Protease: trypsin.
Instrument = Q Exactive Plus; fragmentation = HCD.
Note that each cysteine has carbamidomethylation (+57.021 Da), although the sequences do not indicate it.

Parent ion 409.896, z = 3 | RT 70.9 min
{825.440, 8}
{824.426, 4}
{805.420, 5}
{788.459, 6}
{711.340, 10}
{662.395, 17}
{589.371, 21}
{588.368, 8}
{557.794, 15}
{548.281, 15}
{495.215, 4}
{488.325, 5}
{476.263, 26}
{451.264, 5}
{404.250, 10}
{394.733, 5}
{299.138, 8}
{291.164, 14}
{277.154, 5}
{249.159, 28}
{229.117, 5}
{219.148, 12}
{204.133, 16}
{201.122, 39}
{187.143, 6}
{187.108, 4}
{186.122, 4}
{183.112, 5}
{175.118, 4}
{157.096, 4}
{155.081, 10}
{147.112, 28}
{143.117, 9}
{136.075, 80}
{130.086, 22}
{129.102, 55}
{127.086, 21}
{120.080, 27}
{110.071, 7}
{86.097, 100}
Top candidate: LYYLRN(+0.98)LSGK
Match probability: 0.98
Chemical formula: C57H90N14O16; Intensity explained: 72%; Cleavages seen: 7 of 9; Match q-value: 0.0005
Assigned peaks:
{825.440, 8} "?"
{824.426, 4} "b_6"
{805.420, 5} "?"
{788.459, 6} "y_7"
{711.340, 10} "?"
{662.395, 17} "?"
{589.371, 21} "?"
{588.368, 8} "?"
{557.794, 15} "y_9^2+"
{548.281, 15} "internal YLRN(+0.98)"
{495.215, 4} "?"
{488.325, 5} "?"
{476.263, 26} "y_8^2+"
{451.264, 5} "?"
{404.250, 10} "y_4"
{394.733, 5} "y_7^2+"
{299.138, 8} "?"
{291.164, 14} "y_3"
{277.154, 5} "b_2"
{249.159, 28} "a_2"
{229.117, 5} "internal N(+0.98)L"
{219.148, 12} "?"
{204.133, 16} "y_2"
{201.122, 39} "internal LS"
{187.143, 6} "?"
{187.108, 4} "y_2-NH3"
{186.122, 4} "y_2-H2O"
{183.112, 5} "internal LS-H2O"
{175.118, 4} "?"
{157.096, 4} "?"
{155.081, 10} "?"
{147.112, 28} "y_1"
{143.117, 9} "?"
{136.075, 80} "imm Y"
{130.086, 22} "y_1-NH3"
{129.102, 55} "y_1-H2O"
{127.086, 21} "?"
{120.080, 27} "?"
{110.071, 7} "?"
{86.097, 100} "imm L/I"